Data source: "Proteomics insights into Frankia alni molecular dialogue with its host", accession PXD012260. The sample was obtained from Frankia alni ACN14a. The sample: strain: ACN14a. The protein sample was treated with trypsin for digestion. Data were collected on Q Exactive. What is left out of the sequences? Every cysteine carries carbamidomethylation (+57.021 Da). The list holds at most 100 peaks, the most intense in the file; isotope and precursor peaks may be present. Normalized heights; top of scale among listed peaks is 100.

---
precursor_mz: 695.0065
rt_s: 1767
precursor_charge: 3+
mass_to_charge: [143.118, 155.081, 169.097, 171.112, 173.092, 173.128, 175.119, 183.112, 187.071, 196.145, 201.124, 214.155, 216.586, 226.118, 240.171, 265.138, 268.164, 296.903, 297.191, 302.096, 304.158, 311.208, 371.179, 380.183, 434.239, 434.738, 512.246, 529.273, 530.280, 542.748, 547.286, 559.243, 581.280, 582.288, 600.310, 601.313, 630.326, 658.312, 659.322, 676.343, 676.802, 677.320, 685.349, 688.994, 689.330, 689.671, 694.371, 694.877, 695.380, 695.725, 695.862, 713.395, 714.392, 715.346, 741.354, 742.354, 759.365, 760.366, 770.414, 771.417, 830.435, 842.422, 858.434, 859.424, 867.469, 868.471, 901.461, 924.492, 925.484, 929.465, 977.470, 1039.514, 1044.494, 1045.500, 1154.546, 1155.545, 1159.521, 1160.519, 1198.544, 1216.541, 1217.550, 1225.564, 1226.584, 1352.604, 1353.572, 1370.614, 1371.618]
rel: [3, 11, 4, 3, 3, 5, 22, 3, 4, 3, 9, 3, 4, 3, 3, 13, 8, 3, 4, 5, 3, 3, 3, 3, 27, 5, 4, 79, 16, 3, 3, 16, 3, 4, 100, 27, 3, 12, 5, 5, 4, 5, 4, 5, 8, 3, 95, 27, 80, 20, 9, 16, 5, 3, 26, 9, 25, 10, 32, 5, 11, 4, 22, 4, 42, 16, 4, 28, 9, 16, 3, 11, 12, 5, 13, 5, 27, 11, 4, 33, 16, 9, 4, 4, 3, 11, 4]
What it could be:
- TRDGEVTVADDGPGIAPQER: 99%
Formula: C85H139N27O34
Mass error: -0.0 ppm
Explained intensity: 73%
Bonds covered: 14 of 19
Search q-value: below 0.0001
Protein match: histidine kinase (FRAAL1851, Q0RPM9)
Protein's organism: Frankia alni
Observed mass: 2081.998 Da
Labelled peaks: y1 175.119; y2 304.158; y4 529.273; y4²⁺ 265.138; y5 600.310; y6 713.395; y7 770.414; y8 867.469; y8²⁺ 434.239; y9 924.492; y10 1039.514; y11 1154.546; y12 1225.564; b5 559.243; b6 658.312; b7 759.365; b7²⁺ 380.183; b8 858.434; b9 929.465; b10 1044.494; b11 1159.521; b12 1216.541; b14 1370.614; y4-NH3 512.246; y5-H2O 582.288; b7-H2O 741.354; b7-H2O²⁺ 371.179; b12-H2O 1198.544; b14-H2O 1352.604; b14-NH3 1353.572; b14-H2O²⁺ 676.802; a8 830.435; precursor-H2O³⁺ 688.994; precursor-NH3³⁺ 689.330; int VA-CO 143.118; int GP 155.081; int AP 169.097; int VA 171.112; int VT-CO 173.128; int VT-H2O 183.112; int GE 187.071; int VT 201.124; int PQ 226.118; int PGI 268.164; int DGE 302.096; y8²⁺ isotope 434.738; y4 isotope 530.280; y5 isotope 601.313; precursor-NH3³⁺ isotope 689.671; y6 isotope 714.392; b7-H2O isotope 742.354; b7 isotope 760.366; y7 isotope 771.417; y8 isotope 868.471; b10 isotope 1045.500; y11 isotope 1155.545; b11 isotope 1160.519; b12 isotope 1217.550; b14 isotope 1371.618